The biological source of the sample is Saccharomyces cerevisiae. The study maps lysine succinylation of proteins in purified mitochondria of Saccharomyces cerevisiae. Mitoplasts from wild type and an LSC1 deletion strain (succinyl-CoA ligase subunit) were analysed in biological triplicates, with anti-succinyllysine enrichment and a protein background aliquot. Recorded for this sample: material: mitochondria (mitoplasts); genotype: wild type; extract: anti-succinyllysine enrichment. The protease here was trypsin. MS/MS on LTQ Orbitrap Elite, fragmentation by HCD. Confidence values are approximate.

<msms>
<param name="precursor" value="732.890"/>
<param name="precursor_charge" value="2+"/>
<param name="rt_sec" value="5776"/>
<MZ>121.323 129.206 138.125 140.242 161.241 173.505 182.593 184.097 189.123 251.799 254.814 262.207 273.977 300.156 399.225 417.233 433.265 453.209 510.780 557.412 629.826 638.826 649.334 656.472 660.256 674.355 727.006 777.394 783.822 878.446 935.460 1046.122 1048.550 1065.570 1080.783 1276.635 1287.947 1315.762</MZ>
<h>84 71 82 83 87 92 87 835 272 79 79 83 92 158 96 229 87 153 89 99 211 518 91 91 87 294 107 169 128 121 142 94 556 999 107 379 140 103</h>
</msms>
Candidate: SVHEPVQTGLK[+100.0160]AV
How sure: 90%
Other possibilities: none in contention
Modifications: succinylation on K11
Bonds covered: 8 of 12
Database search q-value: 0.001
Protein match: ATP synthase subunit alpha, mitochondrial (ATP1, P07251)
Protein positions: 178-190
Organism: Saccharomyces cerevisiae
Peptide ends: one end was not made by the enzyme
What each peak is:
189.123,y2
300.156,internal K[+100.0160]A
399.225,y3-H2O
417.233,y3
453.209,b4
629.826,b11-H2O++
638.826,b11++
649.334,b6
674.355,b12++
777.394,b7
878.446,b8
935.460,b9
1048.550,b10
1276.635,b11